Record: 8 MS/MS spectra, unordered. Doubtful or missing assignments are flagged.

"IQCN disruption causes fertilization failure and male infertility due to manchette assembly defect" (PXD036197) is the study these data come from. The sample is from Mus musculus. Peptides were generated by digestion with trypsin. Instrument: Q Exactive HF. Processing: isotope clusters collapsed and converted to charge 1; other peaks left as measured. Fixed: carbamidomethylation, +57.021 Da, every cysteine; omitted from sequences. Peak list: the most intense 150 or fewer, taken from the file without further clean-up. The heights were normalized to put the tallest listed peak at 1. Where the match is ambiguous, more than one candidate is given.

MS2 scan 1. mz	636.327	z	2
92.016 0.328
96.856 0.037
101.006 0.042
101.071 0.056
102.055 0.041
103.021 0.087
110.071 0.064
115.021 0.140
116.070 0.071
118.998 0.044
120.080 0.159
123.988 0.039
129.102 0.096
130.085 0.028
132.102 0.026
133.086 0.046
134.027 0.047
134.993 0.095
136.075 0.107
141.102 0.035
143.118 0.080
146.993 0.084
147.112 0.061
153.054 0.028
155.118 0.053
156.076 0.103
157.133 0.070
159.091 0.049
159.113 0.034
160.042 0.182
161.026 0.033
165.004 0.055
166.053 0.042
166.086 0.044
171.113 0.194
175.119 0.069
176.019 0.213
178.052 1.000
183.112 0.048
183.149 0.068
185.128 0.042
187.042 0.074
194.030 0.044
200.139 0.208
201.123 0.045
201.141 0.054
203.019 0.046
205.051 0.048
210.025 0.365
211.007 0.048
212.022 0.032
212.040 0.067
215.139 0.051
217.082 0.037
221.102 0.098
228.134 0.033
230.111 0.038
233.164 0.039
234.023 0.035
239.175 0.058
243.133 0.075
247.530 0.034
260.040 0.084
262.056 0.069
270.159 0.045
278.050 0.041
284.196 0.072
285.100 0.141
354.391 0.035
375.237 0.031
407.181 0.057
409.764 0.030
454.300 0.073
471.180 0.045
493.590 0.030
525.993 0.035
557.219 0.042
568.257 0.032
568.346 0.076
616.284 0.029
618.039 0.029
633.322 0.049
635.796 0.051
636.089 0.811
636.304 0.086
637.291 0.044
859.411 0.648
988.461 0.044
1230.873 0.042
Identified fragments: 175.12 = y1, 375.24 = y3, 633.32 = y5, 859.41 = y7, 988.46 = y8, 171.11 = b2, 284.20 = b3, 616.28 = y5-NH3, 143.12 = a2, 102.06 = Imm-E
Top candidate: VALEPEEELSR
Reliability: secure
Intensity explained: 15%
Specificity: one end was not made by the enzyme
Order not shown by the fragments: V1-A2, P5-E6, L9-S10

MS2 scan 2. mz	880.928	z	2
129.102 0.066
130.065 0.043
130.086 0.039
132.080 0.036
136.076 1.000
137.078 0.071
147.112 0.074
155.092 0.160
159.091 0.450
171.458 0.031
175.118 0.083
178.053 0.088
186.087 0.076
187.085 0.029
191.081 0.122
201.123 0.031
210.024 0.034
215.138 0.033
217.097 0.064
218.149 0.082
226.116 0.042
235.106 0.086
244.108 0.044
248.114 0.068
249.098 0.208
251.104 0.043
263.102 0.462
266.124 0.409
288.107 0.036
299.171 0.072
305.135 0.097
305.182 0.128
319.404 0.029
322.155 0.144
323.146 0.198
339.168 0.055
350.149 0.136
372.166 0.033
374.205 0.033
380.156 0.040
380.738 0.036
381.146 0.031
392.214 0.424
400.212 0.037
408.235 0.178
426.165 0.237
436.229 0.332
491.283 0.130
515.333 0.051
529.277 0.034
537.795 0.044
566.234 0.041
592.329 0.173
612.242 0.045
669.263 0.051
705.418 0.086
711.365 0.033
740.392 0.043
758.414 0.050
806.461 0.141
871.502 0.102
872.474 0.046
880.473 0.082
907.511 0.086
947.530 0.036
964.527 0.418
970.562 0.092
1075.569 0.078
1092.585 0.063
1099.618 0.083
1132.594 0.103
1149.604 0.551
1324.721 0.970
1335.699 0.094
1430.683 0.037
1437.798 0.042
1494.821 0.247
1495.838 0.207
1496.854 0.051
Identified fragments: 147.11 = y1, 218.15 = y2, 305.18 = y3, 392.21 = y4, 491.28 = y5, 592.33 = y6, 705.42 = y7, 806.46 = y8, 907.51 = y9, 964.53 = y10, 1092.59 = y11, 1149.60 = y12, 1335.70 = y13, 263.10 = b2, 426.17 = b3, 612.24 = b4, 669.26 = b5, 129.10 = y1-H2O, 130.09 = y1-NH3, 201.12 = y2-NH3, 374.21 = y4-H2O, 1075.57 = y11-NH3, 537.80 = y11-H2O²⁺, 1132.59 = y12-NH3, 235.11 = a2, 186.09 = int. GQ, 215.14 = int. TI, 244.11 = int. WG, 322.16 = int. YW-CO, 350.15 = int. YW, 372.17 = int. WGQ, 136.08 = Imm-Y, 159.09 = Imm-W, 137.08 = Imm-Y iso1
Top candidate: FDYWGQGTTITVSSAK
Reliability: uncertain
Other possibilities: FDYWGQGTTLTVSSAK [uncertain]
These differ only by I and L, which have the same mass.

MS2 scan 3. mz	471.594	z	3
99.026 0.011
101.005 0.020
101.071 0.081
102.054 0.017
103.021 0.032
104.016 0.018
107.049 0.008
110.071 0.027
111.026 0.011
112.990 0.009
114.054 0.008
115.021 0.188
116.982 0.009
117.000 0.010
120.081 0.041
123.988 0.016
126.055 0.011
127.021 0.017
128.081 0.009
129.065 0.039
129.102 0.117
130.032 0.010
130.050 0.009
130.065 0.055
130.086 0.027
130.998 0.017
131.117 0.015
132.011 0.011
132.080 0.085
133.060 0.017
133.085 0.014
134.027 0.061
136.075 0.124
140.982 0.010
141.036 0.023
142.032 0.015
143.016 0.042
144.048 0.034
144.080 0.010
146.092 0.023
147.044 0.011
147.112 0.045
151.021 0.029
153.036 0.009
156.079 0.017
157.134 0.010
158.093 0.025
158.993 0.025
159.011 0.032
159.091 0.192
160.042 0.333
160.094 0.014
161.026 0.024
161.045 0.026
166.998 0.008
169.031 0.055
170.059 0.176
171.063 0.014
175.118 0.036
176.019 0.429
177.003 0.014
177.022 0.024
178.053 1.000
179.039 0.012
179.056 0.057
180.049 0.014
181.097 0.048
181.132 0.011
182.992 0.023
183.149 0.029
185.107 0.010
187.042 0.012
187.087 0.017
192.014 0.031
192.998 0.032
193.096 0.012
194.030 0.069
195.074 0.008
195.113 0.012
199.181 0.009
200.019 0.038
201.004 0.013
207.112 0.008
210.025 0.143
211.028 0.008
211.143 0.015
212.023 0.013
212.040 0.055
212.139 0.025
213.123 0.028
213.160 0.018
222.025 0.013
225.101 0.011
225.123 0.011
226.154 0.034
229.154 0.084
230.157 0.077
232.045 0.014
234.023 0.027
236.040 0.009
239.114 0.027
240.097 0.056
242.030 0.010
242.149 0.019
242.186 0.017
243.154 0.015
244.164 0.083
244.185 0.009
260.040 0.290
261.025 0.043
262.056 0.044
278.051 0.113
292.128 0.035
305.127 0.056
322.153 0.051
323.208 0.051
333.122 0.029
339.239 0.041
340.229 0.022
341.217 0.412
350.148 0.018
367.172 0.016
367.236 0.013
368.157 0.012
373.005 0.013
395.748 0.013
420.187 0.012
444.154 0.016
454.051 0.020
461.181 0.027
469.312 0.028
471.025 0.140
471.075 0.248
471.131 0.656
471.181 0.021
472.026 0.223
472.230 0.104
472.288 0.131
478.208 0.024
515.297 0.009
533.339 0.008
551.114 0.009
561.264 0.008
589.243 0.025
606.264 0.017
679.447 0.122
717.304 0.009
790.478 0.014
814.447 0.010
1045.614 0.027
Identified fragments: 147.11 = y1, 244.16 = y2, 341.22 = y3, 469.31 = y4, 679.45 = y6, 340.23 = y6²⁺, 350.15 = b2, 478.21 = b3, 606.26 = b4, 129.10 = y1-H2O, 130.09 = y1-NH3, 226.15 = y2-H2O, 323.21 = y3-H2O, 790.48 = y7-NH3, 461.18 = b3-NH3, 589.24 = b4-NH3, 717.30 = b5-NH3, 322.15 = a2, 101.07 = Imm-Q, 136.08 = Imm-Y, 159.09 = Imm-W, 160.09 = Imm-W iso1
Top candidate: WYQQQPLKPPK
Reliability: secure
Intensity explained: 18%
Specificity: one end was not made by the enzyme
Order not shown by the fragments: W1-Y2, P6-L7

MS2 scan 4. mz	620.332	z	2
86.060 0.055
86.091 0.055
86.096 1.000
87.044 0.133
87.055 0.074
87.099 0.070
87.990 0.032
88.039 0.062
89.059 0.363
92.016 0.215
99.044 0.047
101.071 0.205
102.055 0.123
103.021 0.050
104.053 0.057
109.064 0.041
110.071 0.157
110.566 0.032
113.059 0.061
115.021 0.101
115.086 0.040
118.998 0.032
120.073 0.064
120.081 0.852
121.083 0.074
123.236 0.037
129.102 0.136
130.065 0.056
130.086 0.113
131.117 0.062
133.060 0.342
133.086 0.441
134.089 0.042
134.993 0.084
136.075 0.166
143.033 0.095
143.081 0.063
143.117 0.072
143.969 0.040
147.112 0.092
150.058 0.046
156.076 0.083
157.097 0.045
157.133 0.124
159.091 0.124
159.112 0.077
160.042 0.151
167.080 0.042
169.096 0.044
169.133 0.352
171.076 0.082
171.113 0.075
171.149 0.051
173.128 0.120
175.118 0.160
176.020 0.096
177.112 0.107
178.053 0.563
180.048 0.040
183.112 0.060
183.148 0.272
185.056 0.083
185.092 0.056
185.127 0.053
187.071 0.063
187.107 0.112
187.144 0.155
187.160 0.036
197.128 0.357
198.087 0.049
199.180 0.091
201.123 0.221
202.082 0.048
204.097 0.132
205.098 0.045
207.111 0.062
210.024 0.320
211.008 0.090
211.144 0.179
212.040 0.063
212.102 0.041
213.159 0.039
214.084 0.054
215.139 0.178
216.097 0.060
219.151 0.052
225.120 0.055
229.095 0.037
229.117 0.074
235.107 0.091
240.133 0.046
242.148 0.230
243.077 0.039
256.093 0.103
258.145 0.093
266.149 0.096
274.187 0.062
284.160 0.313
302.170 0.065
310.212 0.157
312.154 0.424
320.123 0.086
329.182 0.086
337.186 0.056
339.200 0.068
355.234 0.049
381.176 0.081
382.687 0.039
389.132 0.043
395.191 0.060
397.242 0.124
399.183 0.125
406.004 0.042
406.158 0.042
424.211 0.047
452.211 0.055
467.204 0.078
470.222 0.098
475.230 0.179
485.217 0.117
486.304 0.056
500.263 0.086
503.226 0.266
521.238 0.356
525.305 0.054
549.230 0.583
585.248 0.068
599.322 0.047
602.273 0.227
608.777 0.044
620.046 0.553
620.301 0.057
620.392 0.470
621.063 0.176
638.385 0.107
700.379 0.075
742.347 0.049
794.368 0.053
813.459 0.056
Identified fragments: 133.06 = y1, 204.10 = y2, 406.16 = y4, 602.27 = y6, 242.15 = b2, 329.18 = b3, 525.31 = b5, 638.39 = b6, 187.07 = y2-NH3, 389.13 = y4-NH3, 585.25 = y6-NH3, 225.12 = b2-NH3, 312.15 = b3-NH3, 86.10 = Imm-L/I, 87.06 = Imm-N, 88.04 = Imm-D, 101.07 = Imm-Q, 87.10 = Imm-L/I iso1, 205.10 = y2 iso1
Top candidate: LQSPVLPVDSAN
Reliability: favoured

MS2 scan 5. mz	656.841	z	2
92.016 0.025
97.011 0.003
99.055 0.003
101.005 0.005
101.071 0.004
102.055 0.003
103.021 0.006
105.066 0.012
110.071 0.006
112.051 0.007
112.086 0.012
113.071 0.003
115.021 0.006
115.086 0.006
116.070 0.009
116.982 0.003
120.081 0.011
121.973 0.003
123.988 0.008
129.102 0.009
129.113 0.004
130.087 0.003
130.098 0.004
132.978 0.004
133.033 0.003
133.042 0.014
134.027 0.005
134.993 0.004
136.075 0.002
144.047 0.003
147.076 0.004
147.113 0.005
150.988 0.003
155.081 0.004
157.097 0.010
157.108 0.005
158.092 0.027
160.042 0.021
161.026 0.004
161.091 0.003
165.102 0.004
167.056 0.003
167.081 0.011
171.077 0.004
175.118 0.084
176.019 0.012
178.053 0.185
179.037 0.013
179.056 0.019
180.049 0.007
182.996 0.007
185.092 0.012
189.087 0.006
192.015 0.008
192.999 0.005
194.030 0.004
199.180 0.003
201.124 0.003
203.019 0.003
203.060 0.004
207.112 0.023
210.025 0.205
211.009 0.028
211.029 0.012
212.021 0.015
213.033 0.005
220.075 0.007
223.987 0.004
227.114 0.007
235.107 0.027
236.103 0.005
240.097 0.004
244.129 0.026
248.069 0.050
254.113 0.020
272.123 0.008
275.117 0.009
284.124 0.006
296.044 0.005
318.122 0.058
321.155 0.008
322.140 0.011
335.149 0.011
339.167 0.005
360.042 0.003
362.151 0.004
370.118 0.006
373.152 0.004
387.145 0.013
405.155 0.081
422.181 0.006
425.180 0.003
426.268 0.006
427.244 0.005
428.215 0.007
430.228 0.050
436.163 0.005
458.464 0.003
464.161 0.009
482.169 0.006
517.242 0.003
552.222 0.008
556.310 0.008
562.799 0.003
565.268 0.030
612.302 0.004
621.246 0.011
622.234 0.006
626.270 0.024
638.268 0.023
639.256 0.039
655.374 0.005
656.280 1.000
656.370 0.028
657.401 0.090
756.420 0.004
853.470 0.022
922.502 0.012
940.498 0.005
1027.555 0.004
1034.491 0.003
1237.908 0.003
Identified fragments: 147.08 = y1, 244.13 = y2, 428.22 = y4, 556.31 = y5, 756.42 = y7, 853.47 = y8, 427.24 = y8²⁺, 940.50 = y9, 1027.56 = y10, 562.80 = y11²⁺, 189.09 = b2, 922.50 = y9-H2O, 171.08 = b2-H2O, 161.09 = a2, 101.07 = Imm-Q
Top candidate: TSPSSPTVKPSPQ
Reliability: probable
Intensity explained: 4%
Specificity: one end was not made by the enzyme
Order not shown by the fragments: T1-S2, T7-V8, P10-S11

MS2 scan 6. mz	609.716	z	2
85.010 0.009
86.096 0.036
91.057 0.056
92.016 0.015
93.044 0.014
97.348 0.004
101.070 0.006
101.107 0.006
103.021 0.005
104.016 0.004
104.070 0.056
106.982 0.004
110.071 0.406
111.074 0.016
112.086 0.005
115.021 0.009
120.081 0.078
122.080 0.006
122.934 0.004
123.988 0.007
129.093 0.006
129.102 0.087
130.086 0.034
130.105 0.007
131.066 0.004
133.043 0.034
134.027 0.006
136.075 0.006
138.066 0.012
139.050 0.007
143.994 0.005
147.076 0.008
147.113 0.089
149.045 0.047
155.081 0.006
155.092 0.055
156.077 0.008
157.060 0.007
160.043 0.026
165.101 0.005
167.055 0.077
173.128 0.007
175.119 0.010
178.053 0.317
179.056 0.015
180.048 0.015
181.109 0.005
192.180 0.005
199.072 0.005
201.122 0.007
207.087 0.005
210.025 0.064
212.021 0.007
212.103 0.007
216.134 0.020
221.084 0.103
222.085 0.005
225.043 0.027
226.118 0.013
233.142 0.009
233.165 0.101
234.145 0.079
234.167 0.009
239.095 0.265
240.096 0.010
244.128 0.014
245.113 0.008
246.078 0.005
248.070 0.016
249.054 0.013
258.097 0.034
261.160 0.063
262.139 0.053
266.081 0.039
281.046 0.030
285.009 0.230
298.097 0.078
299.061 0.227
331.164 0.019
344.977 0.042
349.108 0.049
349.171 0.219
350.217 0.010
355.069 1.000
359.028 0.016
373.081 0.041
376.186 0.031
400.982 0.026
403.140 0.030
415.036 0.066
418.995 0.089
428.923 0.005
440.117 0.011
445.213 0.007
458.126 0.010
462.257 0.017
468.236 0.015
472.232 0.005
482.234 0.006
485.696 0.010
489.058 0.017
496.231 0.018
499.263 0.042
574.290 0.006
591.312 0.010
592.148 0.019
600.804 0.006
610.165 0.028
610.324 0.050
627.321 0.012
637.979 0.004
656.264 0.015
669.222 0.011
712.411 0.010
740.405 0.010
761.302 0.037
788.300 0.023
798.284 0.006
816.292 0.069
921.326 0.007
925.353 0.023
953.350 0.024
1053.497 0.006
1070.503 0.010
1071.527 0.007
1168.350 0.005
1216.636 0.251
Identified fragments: 266.08 = y2, 403.14 = y3, 761.30 = y7, 921.33 = y8, 298.10 = b2, 458.13 = b3, 669.22 = b6, 816.29 = b7, 953.35 = b8, 248.07 = y2-H2O, 440.12 = b3-H2O, 798.28 = b7-H2O, 788.30 = a7, 925.35 = a8, 110.07 = Imm-H, 120.08 = Imm-F, 133.04 = Imm-C(cam), 111.07 = Imm-H iso1
Top candidate: HCCPGGFHCS
Reliability: favoured

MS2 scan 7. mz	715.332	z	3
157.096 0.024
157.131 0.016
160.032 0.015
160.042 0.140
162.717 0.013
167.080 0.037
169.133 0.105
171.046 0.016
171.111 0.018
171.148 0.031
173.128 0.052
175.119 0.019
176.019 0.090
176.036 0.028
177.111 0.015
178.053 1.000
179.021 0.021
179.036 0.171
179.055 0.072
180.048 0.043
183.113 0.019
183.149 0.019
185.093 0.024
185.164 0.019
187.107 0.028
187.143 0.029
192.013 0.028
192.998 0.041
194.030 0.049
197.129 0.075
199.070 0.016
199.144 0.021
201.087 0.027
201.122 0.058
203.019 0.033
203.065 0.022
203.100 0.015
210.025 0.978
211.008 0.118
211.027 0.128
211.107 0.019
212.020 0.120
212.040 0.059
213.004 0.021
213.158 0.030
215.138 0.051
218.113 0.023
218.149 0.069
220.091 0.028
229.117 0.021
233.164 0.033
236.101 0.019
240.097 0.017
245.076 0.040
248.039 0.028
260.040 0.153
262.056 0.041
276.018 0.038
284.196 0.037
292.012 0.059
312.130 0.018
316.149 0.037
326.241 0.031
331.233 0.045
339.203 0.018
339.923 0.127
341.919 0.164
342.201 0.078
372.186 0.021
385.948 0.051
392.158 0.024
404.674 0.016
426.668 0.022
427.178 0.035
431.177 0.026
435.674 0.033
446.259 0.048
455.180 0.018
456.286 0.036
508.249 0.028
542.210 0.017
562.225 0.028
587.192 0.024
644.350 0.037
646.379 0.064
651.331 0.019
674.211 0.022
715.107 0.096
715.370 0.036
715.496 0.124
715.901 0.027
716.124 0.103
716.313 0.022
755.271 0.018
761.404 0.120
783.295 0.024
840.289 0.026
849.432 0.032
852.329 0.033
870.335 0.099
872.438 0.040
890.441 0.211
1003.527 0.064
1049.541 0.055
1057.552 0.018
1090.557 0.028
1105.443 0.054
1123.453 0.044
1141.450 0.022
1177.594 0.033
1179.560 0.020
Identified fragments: 218.15 = y2, 331.23 = y3, 446.26 = y4, 646.38 = y6, 761.40 = y7, 890.44 = y8, 1003.53 = y9, 1090.56 = y10, 1177.59 = y11, 197.13 = b2, 508.25 = b5, 783.30 = b7, 392.16 = b7²⁺, 870.34 = b8, 435.67 = b8²⁺, 1141.45 = b11, 201.12 = y2-NH3, 872.44 = y8-H2O, 852.33 = b8-H2O, 426.67 = b8-H2O²⁺, 1123.45 = b11-H2O, 562.23 = b11-H2O²⁺, 169.13 = a2, 312.13 = int. SSH, 316.15 = int. DSL, 342.20 = int. LDL, 431.18 = int. DSLD
Top candidate: PVSSHCDSPSSIEDSLDLAK
Reliability: secure
Intensity explained: 21%
Order not shown by the fragments: P1-V2, S3-H5, C6-D7, S15-L16, A19-K20

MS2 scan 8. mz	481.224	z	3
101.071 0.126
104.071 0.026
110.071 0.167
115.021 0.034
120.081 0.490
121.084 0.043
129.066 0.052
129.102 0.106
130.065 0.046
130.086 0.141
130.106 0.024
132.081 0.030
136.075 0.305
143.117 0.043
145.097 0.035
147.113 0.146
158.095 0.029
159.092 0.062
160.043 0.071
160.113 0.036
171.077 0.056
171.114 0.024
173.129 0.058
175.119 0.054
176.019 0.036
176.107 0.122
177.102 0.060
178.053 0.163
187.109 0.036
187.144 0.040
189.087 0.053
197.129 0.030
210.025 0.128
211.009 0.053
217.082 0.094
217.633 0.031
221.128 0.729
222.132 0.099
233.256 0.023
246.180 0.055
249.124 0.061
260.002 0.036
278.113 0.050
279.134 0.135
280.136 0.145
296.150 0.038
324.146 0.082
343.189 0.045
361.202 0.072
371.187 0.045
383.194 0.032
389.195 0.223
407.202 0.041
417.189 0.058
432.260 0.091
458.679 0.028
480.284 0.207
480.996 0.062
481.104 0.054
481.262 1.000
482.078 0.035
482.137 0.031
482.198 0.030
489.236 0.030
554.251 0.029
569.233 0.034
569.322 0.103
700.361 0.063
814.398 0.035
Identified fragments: 147.11 = y1, 246.18 = y2, 432.26 = y3, 569.32 = y4, 700.36 = y5, 814.40 = y6, 489.24 = y7²⁺, 249.12 = b2, 129.10 = y1-H2O, 130.09 = y1-NH3, 221.13 = a2, 189.09 = int. TD-CO, 217.08 = int. TD, 278.11 = int. YN, 296.15 = int. HW-CO, 324.15 = int. HW, 554.25 = int. MHWV, 569.23 = int. NMHW, 110.07 = Imm-H, 120.08 = Imm-F, 136.08 = Imm-Y, 159.09 = Imm-W, 121.08 = Imm-F iso1, 130.11 = y1-H2O iso1, 222.13 = a2 iso1
Top candidate: TFTDYNMHWVK
Reliability: secure
Intensity explained: 46%
Specificity: one end was not made by the enzyme
Order not shown by the fragments: T1-F2, T3-D4